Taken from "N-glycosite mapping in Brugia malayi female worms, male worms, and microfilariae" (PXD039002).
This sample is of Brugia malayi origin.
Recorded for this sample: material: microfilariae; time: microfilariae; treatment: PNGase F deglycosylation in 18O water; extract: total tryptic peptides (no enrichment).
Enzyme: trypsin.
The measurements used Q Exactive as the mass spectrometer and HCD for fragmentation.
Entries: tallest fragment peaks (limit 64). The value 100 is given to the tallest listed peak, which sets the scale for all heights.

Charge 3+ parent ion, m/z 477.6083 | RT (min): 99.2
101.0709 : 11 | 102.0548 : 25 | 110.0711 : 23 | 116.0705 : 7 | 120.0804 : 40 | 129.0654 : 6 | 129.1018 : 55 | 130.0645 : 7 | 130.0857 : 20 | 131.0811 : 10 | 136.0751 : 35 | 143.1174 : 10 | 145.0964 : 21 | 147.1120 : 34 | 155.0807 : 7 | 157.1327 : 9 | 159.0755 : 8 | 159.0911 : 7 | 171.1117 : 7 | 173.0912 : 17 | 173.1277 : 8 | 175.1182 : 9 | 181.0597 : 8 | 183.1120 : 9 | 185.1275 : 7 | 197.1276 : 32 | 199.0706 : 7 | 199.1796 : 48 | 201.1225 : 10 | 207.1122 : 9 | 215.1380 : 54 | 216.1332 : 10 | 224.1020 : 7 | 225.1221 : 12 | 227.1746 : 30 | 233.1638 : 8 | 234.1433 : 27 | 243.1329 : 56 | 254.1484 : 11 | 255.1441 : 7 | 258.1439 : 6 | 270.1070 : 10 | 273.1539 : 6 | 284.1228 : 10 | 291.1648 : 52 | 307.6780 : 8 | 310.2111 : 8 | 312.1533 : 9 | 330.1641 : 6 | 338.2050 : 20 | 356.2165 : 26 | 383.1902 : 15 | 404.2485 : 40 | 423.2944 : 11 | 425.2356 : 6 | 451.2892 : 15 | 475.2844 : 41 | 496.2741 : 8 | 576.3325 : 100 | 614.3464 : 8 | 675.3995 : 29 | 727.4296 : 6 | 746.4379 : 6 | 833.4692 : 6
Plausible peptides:
* ELLIESAVTALGSK 99%
Mods: none
Formula: C63H111N15O22
Precursor error: +0.2 ppm
Matched intensity: 73%
Backbone bonds with an ion: 11 of 13
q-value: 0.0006
Residues the ladder does not order: E1-L2, I4-E5
Annotation:
102.05 a1
129.10 y1-H2O
130.09 y1-NH3
131.08 int. SA-CO
143.12 int. AV-CO
145.10 int. TA-CO
147.11 y1
155.08 int. TA-H2O
157.13 int. AL-CO
159.08 int. SA
171.11 int. AV
173.09 int. TA
173.13 int. VT-CO
183.11 int. VT-H2O
185.13 int. AL
199.18 int. LL-CO
201.12 int. VT
215.14 a2
216.13 y2-H2O
225.12 b2-H2O
227.17 int. LL
234.14 y2
243.13 b2
258.14 int. SAV
273.15 y3-H2O
291.16 y3
312.15 int. IES-H2O
330.16 int. IES
338.21 y7^2
356.22 b3
404.25 y4
451.29 b4-H2O
475.28 y5
576.33 y6
675.40 y7
746.44 y8
833.47 y9